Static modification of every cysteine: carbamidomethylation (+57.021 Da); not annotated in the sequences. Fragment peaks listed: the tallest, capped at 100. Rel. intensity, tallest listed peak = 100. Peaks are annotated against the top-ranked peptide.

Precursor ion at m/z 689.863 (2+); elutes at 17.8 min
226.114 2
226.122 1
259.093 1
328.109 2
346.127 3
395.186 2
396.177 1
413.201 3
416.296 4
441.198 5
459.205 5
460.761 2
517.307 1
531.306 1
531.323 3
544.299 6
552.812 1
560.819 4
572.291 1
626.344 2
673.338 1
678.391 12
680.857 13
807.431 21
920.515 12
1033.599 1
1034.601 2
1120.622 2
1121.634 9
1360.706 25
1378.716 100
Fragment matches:
416.296: y3
531.323: y4
678.391: y5
807.431: y6
920.515: y7
460.761: y7^2
1033.599: y8
517.307: y8^2
1120.622: y9
560.819: y9^2
259.093: b2
346.127: b3
459.205: b4
572.291: b5
328.109: b3-18
441.198: b4-18
544.299: a5
680.857: precursor-18^2
1378.716: precursor
Likeliest peptide: EESLIEFDKLR
ID confidence: very strong, 99%
PTMs: none
Chemical formula: C61H99N15O21
Calculated mass: 1377.7140 Da
Intensity explained: 80%
Bonds covered: 7 of 10
Organism: Akkermansia muciniphila
Residues the ladder does not order: K9-R11

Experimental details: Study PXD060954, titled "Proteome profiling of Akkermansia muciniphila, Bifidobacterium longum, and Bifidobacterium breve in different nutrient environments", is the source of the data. The sample is from Akkermansia muciniphila ATCC BAA-835. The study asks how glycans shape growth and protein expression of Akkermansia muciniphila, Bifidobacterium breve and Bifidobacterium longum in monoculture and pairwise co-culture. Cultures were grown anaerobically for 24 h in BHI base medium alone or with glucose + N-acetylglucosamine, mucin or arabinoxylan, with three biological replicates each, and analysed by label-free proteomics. Proteolytic enzyme: trypsin. Data acquired on timsTOF Pro.